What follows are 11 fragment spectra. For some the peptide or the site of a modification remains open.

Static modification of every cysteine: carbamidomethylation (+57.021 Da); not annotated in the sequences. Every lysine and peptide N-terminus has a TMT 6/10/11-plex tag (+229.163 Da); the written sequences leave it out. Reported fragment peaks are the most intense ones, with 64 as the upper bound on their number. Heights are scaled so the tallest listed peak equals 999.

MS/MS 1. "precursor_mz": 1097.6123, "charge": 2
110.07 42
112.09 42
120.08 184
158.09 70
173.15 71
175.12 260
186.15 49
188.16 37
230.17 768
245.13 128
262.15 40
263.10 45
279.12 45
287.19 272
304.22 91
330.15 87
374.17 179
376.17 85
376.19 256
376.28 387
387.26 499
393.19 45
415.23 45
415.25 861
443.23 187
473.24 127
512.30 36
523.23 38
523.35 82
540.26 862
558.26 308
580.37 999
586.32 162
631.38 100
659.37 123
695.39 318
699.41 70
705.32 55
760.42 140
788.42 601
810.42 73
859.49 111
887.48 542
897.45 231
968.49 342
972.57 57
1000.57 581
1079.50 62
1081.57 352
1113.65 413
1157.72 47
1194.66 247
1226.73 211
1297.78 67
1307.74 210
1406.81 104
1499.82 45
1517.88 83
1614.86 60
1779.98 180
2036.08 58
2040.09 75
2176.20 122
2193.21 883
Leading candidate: GQPFEVLIIASDDGFK
Match confidence: near certain, 99%
Lower-ranked matches: nothing close
Molecular formula: C96[13C]8H162N20[15N]2O29
Precursor error: +0.6 ppm
Bond coverage: 15 of 15
Precursor neutral mass: 2193.210 Da
Residues the ladder does not order: none
Ions assigned:
110.07 42 "?"
112.09 42 "?"
120.08 184 "imm. F"
158.09 70 "?"
173.15 71 "?"
175.12 260 "?"
186.15 49 "?"
188.16 37 "?"
230.17 768 "whole tag"
245.13 128 "?"
262.15 40 "?"
263.10 45 "?"
279.12 45 "?"
287.19 272 "b1"
304.22 91 "?"
330.15 87 "?"
374.17 179 "PFE internal"
376.17 85 "?"
376.19 256 "FEV internal"
376.28 387 "y1"
387.26 499 "a2"
393.19 45 "?"
415.23 45 "?"
415.25 861 "b2"
443.23 187 "?"
473.24 127 "PFEV internal"
512.30 36 "b3"
523.23 38 "?"
523.35 82 "y2"
540.26 862 "?"
558.26 308 "?"
580.37 999 "y3"
586.32 162 "PFEVL internal"
631.38 100 "a4"
659.37 123 "b4"
695.39 318 "y4"
699.41 70 "PFEVLI internal"
705.32 55 "?"
760.42 140 "a5"
788.42 601 "b5"
810.42 73 "y5"
859.49 111 "a6"
887.48 542 "b6"
897.45 231 "y6"
968.49 342 "y7"
972.57 57 "a7"
1000.57 581 "b7"
1079.50 62 "?"
1081.57 352 "y8"
1113.65 413 "b8"
1157.72 47 "?"
1194.66 247 "y9"
1226.73 211 "b9"
1297.78 67 "b10"
1307.74 210 "y10"
1406.81 104 "y11"
1499.82 45 "b12"
1517.88 83 "?"
1614.86 60 "b13"
1779.98 180 "y14"
2036.08 58 "?"
2040.09 75 "?"
2176.20 122 "?"
2193.21 883 "?"

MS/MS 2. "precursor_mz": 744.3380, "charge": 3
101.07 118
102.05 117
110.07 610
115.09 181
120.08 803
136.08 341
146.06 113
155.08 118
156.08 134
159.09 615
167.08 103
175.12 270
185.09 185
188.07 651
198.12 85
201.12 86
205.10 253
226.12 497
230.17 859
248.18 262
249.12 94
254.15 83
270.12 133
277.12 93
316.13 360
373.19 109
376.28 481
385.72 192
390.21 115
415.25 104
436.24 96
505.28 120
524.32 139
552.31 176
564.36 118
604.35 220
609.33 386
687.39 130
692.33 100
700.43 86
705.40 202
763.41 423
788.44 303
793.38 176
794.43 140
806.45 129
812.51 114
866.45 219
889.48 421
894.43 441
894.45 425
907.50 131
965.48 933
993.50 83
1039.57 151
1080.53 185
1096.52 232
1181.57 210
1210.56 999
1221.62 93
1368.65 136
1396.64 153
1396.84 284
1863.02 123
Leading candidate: none found
Precursor neutral mass: 2229.992 Da

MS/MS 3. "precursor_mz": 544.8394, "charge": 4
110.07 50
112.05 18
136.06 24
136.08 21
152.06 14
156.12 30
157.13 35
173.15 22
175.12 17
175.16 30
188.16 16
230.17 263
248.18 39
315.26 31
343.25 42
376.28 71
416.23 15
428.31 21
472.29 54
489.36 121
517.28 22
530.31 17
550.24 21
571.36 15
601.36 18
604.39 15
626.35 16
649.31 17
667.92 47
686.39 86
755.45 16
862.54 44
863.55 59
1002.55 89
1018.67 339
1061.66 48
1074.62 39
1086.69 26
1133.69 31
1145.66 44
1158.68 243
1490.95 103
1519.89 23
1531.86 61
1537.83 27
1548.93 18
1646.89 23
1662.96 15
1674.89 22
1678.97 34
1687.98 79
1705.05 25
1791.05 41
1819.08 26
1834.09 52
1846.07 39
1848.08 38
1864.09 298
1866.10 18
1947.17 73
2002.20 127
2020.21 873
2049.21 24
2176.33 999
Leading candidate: IEVDKNGKDLK isolated at M+1
Match confidence: very likely, 90%
Lower-ranked matches: nothing close
Molecular formula: C86[13C]16H175N19[15N]4O27
Bond coverage: 8 of 10
Precursor neutral mass: 2175.328 Da (M+1 peak)
Residues the ladder does not order: K5-N6, G7-K8
Ions assigned:
110.07 50 "?"
112.05 18 "?"
136.06 24 "?"
136.08 21 "?"
152.06 14 "?"
156.12 30 "?"
157.13 35 "?"
173.15 22 "?"
175.12 17 "?"
175.16 30 "?"
188.16 16 "?"
230.17 263 "whole tag"
248.18 39 "?"
315.26 31 "a1"
343.25 42 "b1"
376.28 71 "y1"
416.23 15 "?"
428.31 21 "?"
472.29 54 "b2"
489.36 121 "y2"
517.28 22 "?"
530.31 17 "?"
550.24 21 "?"
571.36 15 "b3"
601.36 18 "?"
604.39 15 "y3"
626.35 16 "?"
649.31 17 "?"
667.92 47 "?"
686.39 86 "b4"
755.45 16 "?"
862.54 44 "?"
863.55 59 "?"
1002.55 89 "?"
1018.67 339 "y5"
1061.66 48 "?"
1074.62 39 "?"
1086.69 26 "?"
1133.69 31 "?"
1145.66 44 "?"
1158.68 243 "?"
1490.95 103 "?"
1519.89 23 "?"
1531.86 61 "?"
1537.83 27 "?"
1548.93 18 "?"
1646.89 23 "?"
1662.96 15 "?"
1674.89 22 "?"
1678.97 34 "?"
1687.98 79 "?"
1705.05 25 "?"
1791.05 41 "?"
1819.08 26 "?"
1834.09 52 "?"
1846.07 39 "?"
1848.08 38 "?"
1864.09 298 "?"
1866.10 18 "?"
1947.17 73 "?"
2002.20 127 "?"
2020.21 873 "?"
2049.21 24 "?"
2176.33 999 "?"

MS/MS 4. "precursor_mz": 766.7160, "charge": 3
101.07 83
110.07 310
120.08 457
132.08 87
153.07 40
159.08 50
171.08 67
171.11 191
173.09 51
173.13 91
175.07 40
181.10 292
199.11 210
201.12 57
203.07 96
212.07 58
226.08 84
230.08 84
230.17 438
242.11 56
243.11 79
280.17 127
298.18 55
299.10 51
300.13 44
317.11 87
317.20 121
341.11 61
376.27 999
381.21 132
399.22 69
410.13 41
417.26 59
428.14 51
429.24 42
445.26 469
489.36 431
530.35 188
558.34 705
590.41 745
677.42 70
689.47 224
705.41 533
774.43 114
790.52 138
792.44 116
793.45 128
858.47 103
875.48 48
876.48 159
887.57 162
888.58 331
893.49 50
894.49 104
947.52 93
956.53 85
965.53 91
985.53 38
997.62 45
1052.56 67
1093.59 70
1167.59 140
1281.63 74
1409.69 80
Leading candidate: unassigned
Precursor neutral mass: 2297.126 Da

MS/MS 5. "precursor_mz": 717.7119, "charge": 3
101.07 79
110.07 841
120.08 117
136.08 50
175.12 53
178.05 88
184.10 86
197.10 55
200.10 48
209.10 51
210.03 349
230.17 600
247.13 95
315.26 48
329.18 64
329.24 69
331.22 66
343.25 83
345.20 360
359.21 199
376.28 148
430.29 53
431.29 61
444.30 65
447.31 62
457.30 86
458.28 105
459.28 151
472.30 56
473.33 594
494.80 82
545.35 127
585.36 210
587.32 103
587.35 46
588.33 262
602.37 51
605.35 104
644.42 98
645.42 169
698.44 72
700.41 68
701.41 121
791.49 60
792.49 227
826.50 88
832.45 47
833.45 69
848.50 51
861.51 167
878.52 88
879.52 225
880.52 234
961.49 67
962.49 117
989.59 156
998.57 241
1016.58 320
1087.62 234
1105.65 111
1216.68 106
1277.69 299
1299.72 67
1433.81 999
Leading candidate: no reliable match
Precursor neutral mass: 2150.114 Da

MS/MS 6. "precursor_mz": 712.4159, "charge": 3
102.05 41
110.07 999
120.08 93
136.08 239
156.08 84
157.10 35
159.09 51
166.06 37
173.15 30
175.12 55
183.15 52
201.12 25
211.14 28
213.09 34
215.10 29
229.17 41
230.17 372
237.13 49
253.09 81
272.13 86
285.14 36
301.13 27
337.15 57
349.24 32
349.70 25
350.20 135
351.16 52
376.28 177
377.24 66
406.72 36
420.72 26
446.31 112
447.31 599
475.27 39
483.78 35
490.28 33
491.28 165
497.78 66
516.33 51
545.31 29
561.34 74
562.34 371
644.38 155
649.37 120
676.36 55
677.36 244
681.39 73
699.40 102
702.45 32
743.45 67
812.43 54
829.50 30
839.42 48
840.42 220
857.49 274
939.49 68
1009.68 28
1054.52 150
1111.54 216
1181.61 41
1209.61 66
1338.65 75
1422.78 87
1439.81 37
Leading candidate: VSEMTISQEPKAK
Match confidence: long shot, 30%
Lower-ranked matches: nothing close
Precursor neutral mass: 2134.226 Da
Ions assigned:
102.05 41 "imm. E"
110.07 999 "?"
120.08 93 "?"
136.08 239 "?"
156.08 84 "?"
157.10 35 "?"
159.09 51 "?"
166.06 37 "?"
173.15 30 "?"
175.12 55 "?"
183.15 52 "?"
201.12 25 "?"
211.14 28 "?"
213.09 34 "?"
215.10 29 "?"
229.17 41 "?"
230.17 372 "whole tag"
237.13 49 "?"
253.09 81 "?"
272.13 86 "?"
285.14 36 "?"
301.13 27 "?"
337.15 57 "?"
349.24 32 "?"
349.70 25 "?"
350.20 135 "?"
351.16 52 "?"
376.28 177 "y1"
377.24 66 "?"
406.72 36 "?"
420.72 26 "?"
446.31 112 "?"
447.31 599 "y2"
475.27 39 "?"
483.78 35 "?"
490.28 33 "?"
491.28 165 "?"
497.78 66 "?"
516.33 51 "?"
545.31 29 "b3"
561.34 74 "?"
562.34 371 "?"
644.38 155 "?"
649.37 120 "?"
676.36 55 "b4"
677.36 244 "?"
681.39 73 "?"
699.40 102 "?"
702.45 32 "?"
743.45 67 "?"
812.43 54 "?"
829.50 30 "?"
839.42 48 "?"
840.42 220 "?"
857.49 274 "?"
939.49 68 "?"
1009.68 28 "?"
1054.52 150 "?"
1111.54 216 "?"
1181.61 41 "?"
1209.61 66 "?"
1338.65 75 "?"
1422.78 87 "?"
1439.81 37 "?"

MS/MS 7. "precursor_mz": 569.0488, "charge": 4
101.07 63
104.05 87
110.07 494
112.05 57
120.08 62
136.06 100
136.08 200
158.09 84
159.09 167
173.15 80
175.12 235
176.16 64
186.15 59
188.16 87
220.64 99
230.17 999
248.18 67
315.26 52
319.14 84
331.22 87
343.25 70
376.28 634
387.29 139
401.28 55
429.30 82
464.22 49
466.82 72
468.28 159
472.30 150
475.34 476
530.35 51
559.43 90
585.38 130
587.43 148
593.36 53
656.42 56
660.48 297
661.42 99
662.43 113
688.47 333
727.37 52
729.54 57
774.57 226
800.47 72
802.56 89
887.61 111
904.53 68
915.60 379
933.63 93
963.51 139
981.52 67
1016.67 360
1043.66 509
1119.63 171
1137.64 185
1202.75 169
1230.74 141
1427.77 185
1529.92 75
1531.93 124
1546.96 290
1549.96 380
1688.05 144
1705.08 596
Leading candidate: not identified
Precursor neutral mass: 2272.166 Da

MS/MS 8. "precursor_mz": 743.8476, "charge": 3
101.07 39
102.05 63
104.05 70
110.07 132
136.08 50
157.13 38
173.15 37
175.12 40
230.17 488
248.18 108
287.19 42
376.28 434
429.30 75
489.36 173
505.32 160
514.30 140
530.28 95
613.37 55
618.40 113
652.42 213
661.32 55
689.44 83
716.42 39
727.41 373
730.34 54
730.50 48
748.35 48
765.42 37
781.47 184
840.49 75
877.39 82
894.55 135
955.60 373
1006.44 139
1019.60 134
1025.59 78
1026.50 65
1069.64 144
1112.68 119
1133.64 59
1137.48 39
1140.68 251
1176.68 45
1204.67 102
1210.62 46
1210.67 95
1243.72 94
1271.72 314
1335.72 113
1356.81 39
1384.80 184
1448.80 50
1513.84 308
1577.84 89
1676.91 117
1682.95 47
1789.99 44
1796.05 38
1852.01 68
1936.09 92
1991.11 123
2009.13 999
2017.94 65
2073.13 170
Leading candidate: unassigned
Precursor neutral mass: 2228.521 Da

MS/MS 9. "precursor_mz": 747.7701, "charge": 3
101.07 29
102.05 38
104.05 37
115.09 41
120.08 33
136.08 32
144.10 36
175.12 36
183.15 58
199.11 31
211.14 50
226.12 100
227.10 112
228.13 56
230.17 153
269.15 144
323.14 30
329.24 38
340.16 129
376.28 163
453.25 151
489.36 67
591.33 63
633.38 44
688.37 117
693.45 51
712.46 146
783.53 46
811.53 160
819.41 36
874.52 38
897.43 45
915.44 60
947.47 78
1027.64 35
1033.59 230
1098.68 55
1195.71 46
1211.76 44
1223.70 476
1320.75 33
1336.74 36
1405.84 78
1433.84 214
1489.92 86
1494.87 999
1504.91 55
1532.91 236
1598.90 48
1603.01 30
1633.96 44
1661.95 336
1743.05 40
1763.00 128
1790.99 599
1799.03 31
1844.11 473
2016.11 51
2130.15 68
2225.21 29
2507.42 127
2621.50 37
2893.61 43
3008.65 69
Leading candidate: unknown
Precursor neutral mass: 2240.288 Da

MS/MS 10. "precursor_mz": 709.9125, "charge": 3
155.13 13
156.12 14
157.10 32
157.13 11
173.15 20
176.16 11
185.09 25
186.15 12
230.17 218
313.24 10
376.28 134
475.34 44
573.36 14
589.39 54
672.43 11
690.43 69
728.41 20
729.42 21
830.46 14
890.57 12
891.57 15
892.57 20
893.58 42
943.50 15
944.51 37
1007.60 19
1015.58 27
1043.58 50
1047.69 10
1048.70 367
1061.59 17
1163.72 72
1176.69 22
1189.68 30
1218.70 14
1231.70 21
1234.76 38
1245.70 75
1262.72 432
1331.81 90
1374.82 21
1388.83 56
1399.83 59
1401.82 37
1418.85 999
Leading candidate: unassigned
Precursor neutral mass: 2126.716 Da

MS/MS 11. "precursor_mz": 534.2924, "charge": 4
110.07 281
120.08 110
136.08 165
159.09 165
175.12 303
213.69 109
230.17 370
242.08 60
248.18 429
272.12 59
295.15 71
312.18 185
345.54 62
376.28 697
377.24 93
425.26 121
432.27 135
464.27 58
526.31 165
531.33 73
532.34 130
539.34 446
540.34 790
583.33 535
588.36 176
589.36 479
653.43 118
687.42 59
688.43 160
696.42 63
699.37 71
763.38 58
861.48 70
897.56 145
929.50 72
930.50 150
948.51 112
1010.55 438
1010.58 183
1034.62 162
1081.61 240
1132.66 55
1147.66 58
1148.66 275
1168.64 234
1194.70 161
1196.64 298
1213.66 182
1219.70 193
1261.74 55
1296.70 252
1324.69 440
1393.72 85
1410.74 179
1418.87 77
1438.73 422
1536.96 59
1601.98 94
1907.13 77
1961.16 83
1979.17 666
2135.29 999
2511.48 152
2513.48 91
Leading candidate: no peptide assigned
Precursor neutral mass: 2133.140 Da

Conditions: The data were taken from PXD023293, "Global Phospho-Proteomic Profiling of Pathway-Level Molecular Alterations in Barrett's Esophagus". In terms of species, the sample is from Homo sapiens. The proteins underwent trypsin digestion. The data come from Q Exactive HF-X. Fragments with a clear isotope pattern were recalculated as singly charged ions.